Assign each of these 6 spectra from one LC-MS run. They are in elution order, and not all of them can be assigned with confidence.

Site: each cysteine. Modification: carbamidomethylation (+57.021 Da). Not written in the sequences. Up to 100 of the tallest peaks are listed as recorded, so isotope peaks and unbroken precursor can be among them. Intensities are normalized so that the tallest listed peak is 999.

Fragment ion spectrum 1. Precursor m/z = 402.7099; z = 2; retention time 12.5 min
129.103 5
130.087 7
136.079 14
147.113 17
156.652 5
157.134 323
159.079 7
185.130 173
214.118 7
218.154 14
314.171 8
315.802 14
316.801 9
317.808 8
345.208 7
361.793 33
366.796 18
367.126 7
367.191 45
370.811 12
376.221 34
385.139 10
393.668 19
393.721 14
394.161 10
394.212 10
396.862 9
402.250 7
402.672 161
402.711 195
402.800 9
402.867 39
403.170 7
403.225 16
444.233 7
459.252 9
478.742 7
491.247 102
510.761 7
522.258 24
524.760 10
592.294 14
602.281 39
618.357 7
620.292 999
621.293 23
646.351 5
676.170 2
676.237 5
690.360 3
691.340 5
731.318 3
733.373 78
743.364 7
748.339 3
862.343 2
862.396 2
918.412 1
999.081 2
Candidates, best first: {"ALEDSAAK": "95%"}
PTMs: none
Cleavages seen: 6 of 7
Fragment annotation: 147.11 = y_1, 218.15 = y_2, 376.22 = y_4, 491.25 = y_5, 620.29 = y_6, 733.37 = y_7, 367.19 = y_7^2, 185.13 = b_2, 314.17 = b_3, 129.10 = y_1-18, 130.09 = y_1-17, 602.28 = y_6-18, 157.13 = a_2, 402.71 = parent^2, 621.29 = y_6+i

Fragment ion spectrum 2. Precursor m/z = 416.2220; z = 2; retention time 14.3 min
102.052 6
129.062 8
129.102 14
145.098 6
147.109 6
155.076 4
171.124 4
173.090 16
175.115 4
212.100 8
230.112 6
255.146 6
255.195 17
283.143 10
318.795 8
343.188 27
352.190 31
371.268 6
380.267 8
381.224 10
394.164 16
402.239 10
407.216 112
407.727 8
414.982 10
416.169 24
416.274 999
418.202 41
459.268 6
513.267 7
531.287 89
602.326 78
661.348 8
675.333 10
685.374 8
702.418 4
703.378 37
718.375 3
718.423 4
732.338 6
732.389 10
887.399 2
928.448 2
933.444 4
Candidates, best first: {"GATALNER": "65%", "other": "35%"}
Fragment annotation: 418.20 = y_3, 531.29 = y_4, 602.33 = y_5, 703.38 = y_6, 352.19 = y_6^2, 230.11 = b_3, 513.27 = y_4-18, 685.37 = y_6-18, 343.19 = y_6-18^2, 212.10 = b_3-18, 283.14 = b_4-18, 407.22 = parent-18^2, 145.10 = int. AT-28, 173.09 = int. AT

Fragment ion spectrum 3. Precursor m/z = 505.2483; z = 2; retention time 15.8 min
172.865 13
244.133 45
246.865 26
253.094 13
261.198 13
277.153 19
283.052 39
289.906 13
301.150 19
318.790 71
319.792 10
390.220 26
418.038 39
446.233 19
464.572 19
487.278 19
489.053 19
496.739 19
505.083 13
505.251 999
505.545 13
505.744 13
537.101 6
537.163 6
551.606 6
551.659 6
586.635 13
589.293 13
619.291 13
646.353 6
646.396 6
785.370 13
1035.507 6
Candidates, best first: no confident match

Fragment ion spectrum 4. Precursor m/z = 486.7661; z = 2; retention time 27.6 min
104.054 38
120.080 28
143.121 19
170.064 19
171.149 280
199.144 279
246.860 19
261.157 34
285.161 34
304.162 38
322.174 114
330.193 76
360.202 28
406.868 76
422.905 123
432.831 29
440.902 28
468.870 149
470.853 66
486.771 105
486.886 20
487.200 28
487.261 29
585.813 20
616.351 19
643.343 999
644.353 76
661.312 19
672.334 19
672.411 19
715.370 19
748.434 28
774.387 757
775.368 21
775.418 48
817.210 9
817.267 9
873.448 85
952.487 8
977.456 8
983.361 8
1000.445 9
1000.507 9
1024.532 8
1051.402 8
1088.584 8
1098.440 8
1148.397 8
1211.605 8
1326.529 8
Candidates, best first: {"VVMPELER": "60%", "other": "40%"}
Fragment annotation: 304.16 = y_2, 643.34 = y_5, 322.17 = y_5^2, 774.39 = y_6, 873.45 = y_7, 199.14 = b_2, 171.15 = a_2, 104.05 = Imm-M

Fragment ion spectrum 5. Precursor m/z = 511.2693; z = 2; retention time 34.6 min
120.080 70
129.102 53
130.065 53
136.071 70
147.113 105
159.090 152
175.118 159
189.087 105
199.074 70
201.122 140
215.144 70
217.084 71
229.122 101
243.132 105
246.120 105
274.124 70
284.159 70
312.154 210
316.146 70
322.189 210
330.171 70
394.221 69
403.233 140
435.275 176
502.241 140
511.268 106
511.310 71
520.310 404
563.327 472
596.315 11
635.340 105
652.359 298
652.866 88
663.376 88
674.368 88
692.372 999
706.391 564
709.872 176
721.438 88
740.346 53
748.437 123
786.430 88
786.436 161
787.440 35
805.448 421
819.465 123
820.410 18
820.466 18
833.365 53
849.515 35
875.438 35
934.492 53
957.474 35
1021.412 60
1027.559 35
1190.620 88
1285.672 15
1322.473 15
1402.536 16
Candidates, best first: {"DTLEQIFR": "95%"}
PTMs: none
Cleavages seen: 6 of 7
Fragment annotation: 175.12 = y_1, 322.19 = y_2, 435.28 = y_3, 563.33 = y_4, 692.37 = y_5, 805.45 = y_6, 403.23 = y_6^2, 217.08 = b_2, 330.17 = b_3, 674.37 = y_5-18, 394.22 = y_6-18^2, 199.07 = b_2-18, 312.15 = b_3-18, 189.09 = a_2, 511.27 = parent^2, 120.08 = Imm-F

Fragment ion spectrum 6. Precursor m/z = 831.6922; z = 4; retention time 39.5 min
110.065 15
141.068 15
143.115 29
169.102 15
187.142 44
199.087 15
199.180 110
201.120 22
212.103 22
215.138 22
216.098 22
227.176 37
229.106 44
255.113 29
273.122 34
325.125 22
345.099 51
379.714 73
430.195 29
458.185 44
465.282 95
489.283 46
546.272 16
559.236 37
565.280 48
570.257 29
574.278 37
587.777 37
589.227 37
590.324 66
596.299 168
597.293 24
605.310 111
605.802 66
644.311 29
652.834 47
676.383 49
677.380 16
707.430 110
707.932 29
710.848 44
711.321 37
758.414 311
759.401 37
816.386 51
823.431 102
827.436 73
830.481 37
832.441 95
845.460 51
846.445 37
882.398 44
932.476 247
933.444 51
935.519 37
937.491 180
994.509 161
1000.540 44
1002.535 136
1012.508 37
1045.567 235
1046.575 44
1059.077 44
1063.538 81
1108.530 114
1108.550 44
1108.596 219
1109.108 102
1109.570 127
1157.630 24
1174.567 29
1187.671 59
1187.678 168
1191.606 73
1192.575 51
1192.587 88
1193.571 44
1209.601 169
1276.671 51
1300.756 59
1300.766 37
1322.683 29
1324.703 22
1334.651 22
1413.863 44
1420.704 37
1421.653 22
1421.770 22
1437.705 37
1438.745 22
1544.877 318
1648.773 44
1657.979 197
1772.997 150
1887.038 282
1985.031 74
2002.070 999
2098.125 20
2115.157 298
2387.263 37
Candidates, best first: no peptide assigned

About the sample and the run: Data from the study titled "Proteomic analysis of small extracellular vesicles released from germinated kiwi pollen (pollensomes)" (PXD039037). The sample was obtained from Actinidia chinensis. EVs pelleted by ultracentrifugation (100000 g) from germination medium, lysed in RIPA, S-trap trypsin digestion, RP-HPLC (C18 microflow) on TripleTOF 6600+, data-dependent acquisition (Top 30). Conditions of this sample: material: extracellular vesicles from pollen; treatment: germinated pollen; medium: germination medium (10% sucrose, boric acid, calcium nitrate). The peptides come from proteins digested with trypsin. The experiment used TripleTOF 6600 as its mass spectrometer.